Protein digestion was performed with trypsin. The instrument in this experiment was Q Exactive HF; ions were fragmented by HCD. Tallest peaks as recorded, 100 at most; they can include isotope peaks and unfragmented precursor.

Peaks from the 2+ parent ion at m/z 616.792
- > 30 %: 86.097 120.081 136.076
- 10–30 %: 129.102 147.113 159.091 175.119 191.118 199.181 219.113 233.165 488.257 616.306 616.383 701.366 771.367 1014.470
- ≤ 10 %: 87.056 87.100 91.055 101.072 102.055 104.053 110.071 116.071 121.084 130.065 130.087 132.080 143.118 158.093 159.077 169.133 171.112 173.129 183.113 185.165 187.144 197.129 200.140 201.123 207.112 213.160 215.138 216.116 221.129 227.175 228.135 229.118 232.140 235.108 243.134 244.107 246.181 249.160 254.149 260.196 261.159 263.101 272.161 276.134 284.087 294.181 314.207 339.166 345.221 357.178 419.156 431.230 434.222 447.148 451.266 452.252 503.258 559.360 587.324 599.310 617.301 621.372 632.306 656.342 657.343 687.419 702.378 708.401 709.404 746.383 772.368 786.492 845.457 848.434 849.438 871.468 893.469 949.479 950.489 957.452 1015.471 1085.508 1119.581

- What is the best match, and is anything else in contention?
  FAGWDGFGTFK [near certain, 99%]

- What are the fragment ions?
  120.081 F immonium | 191.118 a2 | 129.102 y1-H2O | 771.367 y7 | 159.091 W immonium | 147.113 y1 | 219.113 b2 | 1014.470 y9 | 656.342 y6 | 130.087 y1-NH3 | 276.134 b3 | 772.368 y7 isotope | 452.252 y4 | 1015.471 y9 isotope | 121.084 F immonium isotope | 294.181 y2 | 1085.508 y10 | 957.452 y8 | 657.343 y6 isotope